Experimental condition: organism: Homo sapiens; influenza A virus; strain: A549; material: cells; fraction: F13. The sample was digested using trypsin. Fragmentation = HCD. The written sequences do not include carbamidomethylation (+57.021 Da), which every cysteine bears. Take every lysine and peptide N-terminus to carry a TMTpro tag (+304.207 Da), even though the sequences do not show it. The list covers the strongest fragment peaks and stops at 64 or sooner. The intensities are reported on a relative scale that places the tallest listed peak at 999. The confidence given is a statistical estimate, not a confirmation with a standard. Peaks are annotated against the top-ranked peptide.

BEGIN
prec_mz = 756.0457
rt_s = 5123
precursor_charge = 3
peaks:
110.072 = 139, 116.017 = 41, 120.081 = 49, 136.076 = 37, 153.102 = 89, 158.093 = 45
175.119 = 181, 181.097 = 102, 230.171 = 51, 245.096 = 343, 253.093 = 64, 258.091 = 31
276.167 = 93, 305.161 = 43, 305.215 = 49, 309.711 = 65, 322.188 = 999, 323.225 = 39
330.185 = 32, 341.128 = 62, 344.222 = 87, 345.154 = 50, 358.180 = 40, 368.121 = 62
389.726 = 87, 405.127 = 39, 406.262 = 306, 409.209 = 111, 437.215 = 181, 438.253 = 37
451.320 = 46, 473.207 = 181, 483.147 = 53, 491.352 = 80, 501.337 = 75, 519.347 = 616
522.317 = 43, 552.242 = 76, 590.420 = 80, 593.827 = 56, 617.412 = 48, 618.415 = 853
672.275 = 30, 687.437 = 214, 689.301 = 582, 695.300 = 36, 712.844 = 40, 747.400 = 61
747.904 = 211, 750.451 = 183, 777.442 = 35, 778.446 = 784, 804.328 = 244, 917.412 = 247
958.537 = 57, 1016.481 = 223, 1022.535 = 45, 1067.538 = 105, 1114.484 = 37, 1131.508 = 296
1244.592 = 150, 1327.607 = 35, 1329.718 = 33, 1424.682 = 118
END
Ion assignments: 175.119: y1; 322.188: y2; 437.215: y3; 552.242: y4; 689.301: y5; 345.154: y5 2+; 804.328: y6; 917.412: y7; 1016.481: y8; 1131.508: y9; 1244.592: y10; 406.262: b1; 519.347: b2; 618.415: b3; 778.446: b4; 1022.535: b6; 158.093: y1-NH3; 305.161: y2-NH3; 672.275: y5-NH3; 1114.484: y9-NH3; 1424.682: y12-CH4SO; 501.337: b2-H2O; 958.537: b6-CH4SO; 491.352: a2; 590.420: a3; 750.451: a4; 245.096: internal PM[Oxidation]; 253.093: internal DH; 258.091: internal CP; 358.180: internal PM[Oxidation]I; 368.121: internal DHD; 405.127: internal CPM[Oxidation]; 473.207: internal PM[Oxidation]ID; 483.147: internal DHDD; 110.072: imm H; 120.081: imm F; 305.215: tag ion
Proposed peptides:
* TIVCPM[Oxidation]IDVIDHDDFR (high, 99%)
Modifications: oxidation on M6
Calculated monoisotopic mass: 2265.1094 Da
Error: +2.6 ppm
Matched intensity: 80%
Bonds covered: 14 of 15
Protein match: Polypeptide N-acetylgalactosaminyltransferase 10 (GALNT10, Q86SR1)
Neutral mass: 2265.115 Da
Stretches of unproven order: P5-M6